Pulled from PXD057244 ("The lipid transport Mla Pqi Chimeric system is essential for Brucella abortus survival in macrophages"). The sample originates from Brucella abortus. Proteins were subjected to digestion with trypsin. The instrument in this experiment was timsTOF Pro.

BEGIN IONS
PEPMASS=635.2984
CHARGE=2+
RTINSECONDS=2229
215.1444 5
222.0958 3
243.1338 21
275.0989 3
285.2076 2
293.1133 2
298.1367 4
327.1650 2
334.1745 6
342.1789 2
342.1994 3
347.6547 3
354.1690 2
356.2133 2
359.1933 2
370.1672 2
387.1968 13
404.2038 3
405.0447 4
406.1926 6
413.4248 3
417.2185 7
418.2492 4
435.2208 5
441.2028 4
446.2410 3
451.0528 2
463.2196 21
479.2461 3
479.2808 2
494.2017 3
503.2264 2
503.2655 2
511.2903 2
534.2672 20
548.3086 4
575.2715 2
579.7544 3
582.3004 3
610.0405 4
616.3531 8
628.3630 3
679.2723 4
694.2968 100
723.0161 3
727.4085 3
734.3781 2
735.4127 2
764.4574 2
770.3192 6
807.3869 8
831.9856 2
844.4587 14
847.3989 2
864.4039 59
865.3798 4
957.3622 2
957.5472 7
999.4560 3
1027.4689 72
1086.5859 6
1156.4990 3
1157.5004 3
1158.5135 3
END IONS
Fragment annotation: b2+ = 243.1338, EY internal = 293.1133, YGI internal = 334.1745, y5++ = 347.6547, y3-NH3+ = 370.1672, y3+ = 387.1968, b3+ = 406.1926, a4+ = 435.2208, b4+ = 463.2196, y4+ = 534.2672, y5+ = 694.2968, y6+ = 807.3869, y7+ = 864.4039, b7-H2O+ = 865.3798, y8+ = 1027.4689, y9+ = 1156.4990, y9+ 13C = 1157.5004, y9+ 13C2 = 1158.5135
Best hit: LEYGIC[Carbamidomethyl]FPDR
ID confidence: firm
Close rivals: none close
Monoisotopic mass: 1268.5860 Da
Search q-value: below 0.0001
Taxon: Brucella abortus
Neutral mass: 1268.582 Da
Order not fixed by the main ion series: P8-R10